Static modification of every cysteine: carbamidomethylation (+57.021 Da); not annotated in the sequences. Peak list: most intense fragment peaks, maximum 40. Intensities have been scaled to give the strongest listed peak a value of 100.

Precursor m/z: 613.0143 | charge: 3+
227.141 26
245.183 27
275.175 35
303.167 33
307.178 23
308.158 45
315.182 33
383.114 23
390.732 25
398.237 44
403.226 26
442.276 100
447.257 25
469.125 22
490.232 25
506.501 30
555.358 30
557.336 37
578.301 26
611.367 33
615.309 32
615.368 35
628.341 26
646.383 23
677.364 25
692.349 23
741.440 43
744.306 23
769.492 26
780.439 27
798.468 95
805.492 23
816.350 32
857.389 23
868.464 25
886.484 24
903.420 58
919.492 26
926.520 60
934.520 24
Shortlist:
- IASPTITNIQGWLPGLR (90%)
Modified residues: none | Formula: C84H137N23O23 | Mass error: -2.6 ppm | Matched intensity: 24% | Cleavages seen: 5 of 16 | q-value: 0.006 | Neutral mass: 1836.021 Da | Order not fixed by the main ion series: I1-I9, P14-R17
Peaks accounted for: y4 442.276; y5 555.358; y6 741.440; y7 798.468; y8 926.520

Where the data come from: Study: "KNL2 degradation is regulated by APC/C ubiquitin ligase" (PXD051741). In terms of species, the sample is from Arabidopsis thaliana. The sample: extract: IgG bead affinity purification, in-gel tryptic digest. The protease used was trypsin. Instrument | maXis.